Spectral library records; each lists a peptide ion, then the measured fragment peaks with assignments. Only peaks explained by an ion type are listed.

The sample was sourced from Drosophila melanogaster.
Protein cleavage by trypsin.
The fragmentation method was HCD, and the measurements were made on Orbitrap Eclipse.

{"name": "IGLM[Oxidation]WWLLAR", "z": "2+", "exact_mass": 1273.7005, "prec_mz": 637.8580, "peaks": {"143.118": [160, "a2"], "159.092": [82, "immonium W"], "171.113": [134, "b2"], "175.119": [216, "y1"], "246.155": [182, "y2"], "284.197": [214, "b3"], "318.147": [91, "internal GLM[Oxidation]"], "359.240": [182, "y3"], "431.232": [147, "b4"], "472.323": [306, "y4"], "605.855": [116, "precursor-CH4SO++"], "658.402": [590, "y5"], "844.481": [999, "y6"], "927.515": [226, "y7-CH4SO"], "991.514": [239, "y7"], "1040.596": [94, "y8-CH4SO"], "1097.627": [154, "y9-CH4SO"], "1161.622": [262, "y9"]}}
Confidence in the match: firm